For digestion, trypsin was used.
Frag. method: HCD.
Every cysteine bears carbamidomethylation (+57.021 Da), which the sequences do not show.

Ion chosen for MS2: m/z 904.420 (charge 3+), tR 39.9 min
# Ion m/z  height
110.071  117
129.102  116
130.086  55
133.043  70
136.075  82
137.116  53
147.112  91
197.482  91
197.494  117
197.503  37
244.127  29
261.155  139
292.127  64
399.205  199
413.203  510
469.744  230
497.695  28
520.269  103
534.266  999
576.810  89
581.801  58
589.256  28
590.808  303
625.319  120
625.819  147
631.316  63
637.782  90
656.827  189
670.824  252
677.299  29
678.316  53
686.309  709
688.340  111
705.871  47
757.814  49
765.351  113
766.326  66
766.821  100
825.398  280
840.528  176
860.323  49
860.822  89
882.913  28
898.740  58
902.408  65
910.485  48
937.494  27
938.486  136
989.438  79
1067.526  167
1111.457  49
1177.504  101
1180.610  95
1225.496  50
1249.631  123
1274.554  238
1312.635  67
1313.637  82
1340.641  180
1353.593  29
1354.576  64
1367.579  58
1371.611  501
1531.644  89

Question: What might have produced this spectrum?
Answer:
#1 RPTFEGHIEICPPGMSHSACSVNK: 99%

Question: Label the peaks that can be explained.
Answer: 110.071 (imm H), 129.102 (y(1)-18), 130.086 (y(1)-17), 133.043 (imm C(cam)), 147.112 (y(1)), 244.127 (y(2)-17), 261.155 (y(2)), 413.203 (b(7)^2+), 469.744 (b(8)^2+), 534.266 (b(9)^2+), 581.801 (b(10)-18^2+), 589.256 (y(11)^2+), 590.808 (b(10)^2+), 631.316 (b(5)), 637.782 (y(12)^2+), 670.824 (b(11)^2+), 677.299 (y(13)-18^2+), 678.316 (y(6)), 686.309 (y(13)^2+), 688.340 (b(6)), 757.814 (y(14)-17^2+), 765.351 (y(7)), 766.326 (y(14)^2+), 766.821 (y(14)^2+ 13C), 825.398 (b(7)), 898.740 (parent-17^3+), 902.408 (y(8)), 910.485 (a(8)), 938.486 (b(8)), 989.438 (y(9)), 1067.526 (b(9)), 1177.504 (y(11)), 1180.610 (b(10)), 1274.554 (y(12)), 1312.635 (a(11)), 1313.637 (a(11) 13C), 1340.641 (b(11)), 1353.593 (y(13)-18), 1354.576 (y(13)-17), 1371.611 (y(13)), 1531.644 (y(14))

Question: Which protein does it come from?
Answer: Serine/threonine-protein phosphatase 6 regulatory subunit 3 (PPP6R3, Q5H9R7), residues 280 to 303.

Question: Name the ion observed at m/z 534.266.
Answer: m/z 534.266 corresponds to b(9)^2+, i.e. the first 9 residues (RPTFEGHIE), charge 2+.